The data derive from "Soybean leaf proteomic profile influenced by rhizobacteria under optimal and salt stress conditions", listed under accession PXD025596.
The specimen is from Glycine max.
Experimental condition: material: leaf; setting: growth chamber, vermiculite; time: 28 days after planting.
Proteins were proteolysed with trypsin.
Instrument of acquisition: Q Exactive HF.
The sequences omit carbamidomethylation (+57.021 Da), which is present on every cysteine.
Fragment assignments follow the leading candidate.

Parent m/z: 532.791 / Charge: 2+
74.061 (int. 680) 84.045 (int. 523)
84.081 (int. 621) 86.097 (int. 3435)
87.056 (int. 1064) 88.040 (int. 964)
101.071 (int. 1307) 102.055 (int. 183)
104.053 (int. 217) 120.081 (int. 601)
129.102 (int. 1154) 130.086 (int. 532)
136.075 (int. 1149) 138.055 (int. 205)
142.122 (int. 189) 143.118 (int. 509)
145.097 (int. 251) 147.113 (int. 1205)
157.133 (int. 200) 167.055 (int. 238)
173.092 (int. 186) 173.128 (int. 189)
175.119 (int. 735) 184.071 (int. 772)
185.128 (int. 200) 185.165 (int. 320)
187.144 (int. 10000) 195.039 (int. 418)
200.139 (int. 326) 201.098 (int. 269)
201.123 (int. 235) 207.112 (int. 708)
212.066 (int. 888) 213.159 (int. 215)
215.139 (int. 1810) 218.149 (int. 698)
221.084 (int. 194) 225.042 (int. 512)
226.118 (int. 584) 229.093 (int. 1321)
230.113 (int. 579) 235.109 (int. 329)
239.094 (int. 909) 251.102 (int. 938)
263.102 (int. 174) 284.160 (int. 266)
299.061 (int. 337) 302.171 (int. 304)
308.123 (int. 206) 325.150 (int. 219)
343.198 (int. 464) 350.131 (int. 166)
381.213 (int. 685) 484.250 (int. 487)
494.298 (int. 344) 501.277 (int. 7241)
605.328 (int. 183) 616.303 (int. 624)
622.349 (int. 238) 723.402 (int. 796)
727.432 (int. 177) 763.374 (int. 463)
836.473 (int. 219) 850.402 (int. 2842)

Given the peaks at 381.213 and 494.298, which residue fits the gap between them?
The peaks are 113.085 apart, matching leucine or isoleucine (L/I) with residue mass 113.084.

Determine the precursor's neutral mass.
Subtract 1.00728 from the m/z and multiply the result by 2: 1063.567 Da.

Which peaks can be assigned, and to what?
{"immonium T": 74.061, "immonium Q-NH3": 84.045, "immonium K-NH3": 84.081, "immonium L/I": 86.097, "a1": 87.056, "immonium Q": 101.071, "y1-H2O": 129.102, "y1-NH3": 130.086, "immonium Y": 136.075, "y1": 147.113, "y2-H2O": 200.139, "a2": 201.098, "y2-NH3": 201.123, "b2-NH3": 212.066, "y2": 218.149, "b2": 229.093, "b3-NH3": 325.150, "internal-LTQ": 343.198, "y3": 381.213, "y4": 494.298, "y5-NH3": 605.328, "y5": 622.349, "y6": 723.402}

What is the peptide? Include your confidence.
NNLTQLYAK (99%)
Probably mixed in: TLSFDPQTR (2+), giving y1 175.119, b2 215.139, b3 302.171, y4 501.277, y5 616.303, y6 763.374, y7 850.402